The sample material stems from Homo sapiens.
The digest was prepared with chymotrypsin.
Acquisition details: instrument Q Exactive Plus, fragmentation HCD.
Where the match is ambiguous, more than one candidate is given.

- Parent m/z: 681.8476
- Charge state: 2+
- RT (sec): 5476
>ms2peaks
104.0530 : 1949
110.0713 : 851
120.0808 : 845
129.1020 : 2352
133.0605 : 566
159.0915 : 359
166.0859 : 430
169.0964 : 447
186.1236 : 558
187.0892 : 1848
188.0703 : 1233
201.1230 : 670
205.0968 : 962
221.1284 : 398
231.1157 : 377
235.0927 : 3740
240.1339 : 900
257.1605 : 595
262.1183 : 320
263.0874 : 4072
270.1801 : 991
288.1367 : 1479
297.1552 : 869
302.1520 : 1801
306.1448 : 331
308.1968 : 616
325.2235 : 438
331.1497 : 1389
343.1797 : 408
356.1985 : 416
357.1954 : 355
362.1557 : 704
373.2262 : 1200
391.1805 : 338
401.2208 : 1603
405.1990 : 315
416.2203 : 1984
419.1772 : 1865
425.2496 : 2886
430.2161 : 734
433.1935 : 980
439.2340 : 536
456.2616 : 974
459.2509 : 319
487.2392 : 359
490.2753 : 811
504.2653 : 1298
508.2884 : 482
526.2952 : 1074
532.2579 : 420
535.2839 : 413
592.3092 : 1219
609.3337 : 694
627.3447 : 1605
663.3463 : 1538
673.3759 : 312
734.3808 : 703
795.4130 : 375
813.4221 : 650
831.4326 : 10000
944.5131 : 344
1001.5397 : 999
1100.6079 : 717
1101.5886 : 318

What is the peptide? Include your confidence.
MMVGLPAAGKTTW (confident)

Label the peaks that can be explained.
m/z 104.0530: imm(M)
m/z 159.0915: imm(W)
m/z 169.0964: int PA
m/z 186.1236: int GK
m/z 205.0968: y1
m/z 231.1157: int MV
m/z 235.0927: a2
m/z 240.1339: int PAA
m/z 257.1605: int AGK
m/z 263.0874: b2
m/z 270.1801: int VGL
m/z 288.1367: y2-H2O
m/z 297.1552: int PAAG
m/z 306.1448: y2
m/z 362.1557: b3
m/z 391.1805: a4
m/z 401.2208: int MVGL
m/z 416.2203: y8^2
m/z 419.1772: b4
m/z 425.2496: int PAAGK
m/z 504.2653: a5
m/z 526.2952: int PAAGKT
m/z 532.2579: b5
m/z 535.2839: y4
m/z 592.3092: y5
m/z 663.3463: y6
m/z 734.3808: y7
m/z 813.4221: y8-H2O
m/z 831.4326: y8
m/z 944.5131: y9
m/z 1001.5397: y10
m/z 1100.6079: y11

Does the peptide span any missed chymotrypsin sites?
None.

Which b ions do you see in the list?
b2, b3, b4 and b5.

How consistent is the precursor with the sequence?
Against the calculated m/z of 681.8491, the error is -2.1 ppm.

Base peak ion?
mz=831.4326; ion=y8; description=the last 8 residues (PAAGKTTW), charge 1+